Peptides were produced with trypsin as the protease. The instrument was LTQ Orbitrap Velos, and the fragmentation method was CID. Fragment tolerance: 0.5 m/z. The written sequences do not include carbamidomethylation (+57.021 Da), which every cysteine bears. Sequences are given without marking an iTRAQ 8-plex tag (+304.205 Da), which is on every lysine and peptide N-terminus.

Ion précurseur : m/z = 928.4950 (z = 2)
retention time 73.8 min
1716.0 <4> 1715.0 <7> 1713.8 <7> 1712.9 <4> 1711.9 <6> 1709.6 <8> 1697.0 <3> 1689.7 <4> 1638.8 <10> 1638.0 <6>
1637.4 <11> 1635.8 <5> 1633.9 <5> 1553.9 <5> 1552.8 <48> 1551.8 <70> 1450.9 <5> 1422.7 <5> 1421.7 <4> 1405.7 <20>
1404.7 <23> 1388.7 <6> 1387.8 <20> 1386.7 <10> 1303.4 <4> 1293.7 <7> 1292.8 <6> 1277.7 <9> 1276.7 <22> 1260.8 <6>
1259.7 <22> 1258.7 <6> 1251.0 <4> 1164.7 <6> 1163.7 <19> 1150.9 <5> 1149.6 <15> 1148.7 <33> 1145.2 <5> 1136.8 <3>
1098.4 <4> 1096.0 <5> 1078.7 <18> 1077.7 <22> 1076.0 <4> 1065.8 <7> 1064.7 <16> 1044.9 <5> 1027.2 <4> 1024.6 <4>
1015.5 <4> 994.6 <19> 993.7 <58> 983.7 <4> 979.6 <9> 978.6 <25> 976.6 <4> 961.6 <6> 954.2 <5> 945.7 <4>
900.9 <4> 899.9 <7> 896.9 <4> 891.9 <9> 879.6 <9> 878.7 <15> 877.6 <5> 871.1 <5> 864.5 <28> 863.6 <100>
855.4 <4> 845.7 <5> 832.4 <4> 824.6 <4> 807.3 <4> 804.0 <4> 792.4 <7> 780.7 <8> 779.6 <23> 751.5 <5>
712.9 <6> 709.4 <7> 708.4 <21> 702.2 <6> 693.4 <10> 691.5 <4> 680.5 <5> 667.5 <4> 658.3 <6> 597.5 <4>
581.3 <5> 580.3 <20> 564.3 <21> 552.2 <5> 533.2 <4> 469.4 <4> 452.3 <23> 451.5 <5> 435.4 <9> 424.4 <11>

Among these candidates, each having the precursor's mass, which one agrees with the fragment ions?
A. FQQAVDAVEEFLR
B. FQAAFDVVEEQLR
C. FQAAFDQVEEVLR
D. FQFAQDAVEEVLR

Choice A, FQQAVDAVEEFLR. Ion matches (b and y): 20 for A, 4 for B, 4 for C and 4 for D.

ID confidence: high
Peak annotations:
424.4 a_1
435.4 y_3
452.3 b_1
564.3 y_4
580.3 b_2
581.3 b_2 M+1
680.5 a_3
691.5 b_3-NH3
693.4 y_5
708.4 b_3
709.4 b_3 M+1
751.5 a_4
779.6 b_4
780.7 b_4 M+1
792.4 y_6
863.6 y_7
864.5 y_7 M+1
878.7 b_5
879.6 b_5 M+1
976.6 b_6-NH3
978.6 y_8
979.6 y_8 M+1
993.7 b_6
994.6 b_6 M+1
1064.7 b_7
1065.8 b_7 M+1
1077.7 y_9
1078.7 y_9 M+1
1148.7 y_10
1149.6 y_10 M+1
1163.7 b_8
1164.7 b_8 M+1
1258.7 y_11-H2O
1259.7 y_11-NH3
1260.8 y_11-NH3 M+1
1276.7 y_11
1277.7 y_11 M+1
1292.8 b_9
1386.7 y_12-H2O
1387.8 y_12-NH3
1388.7 y_12-NH3 M+1
1404.7 y_12
1405.7 y_12 M+1
1421.7 b_10
1422.7 b_10 M+1
1551.8 b_11-NH3
1552.8 b_11-NH3 M+1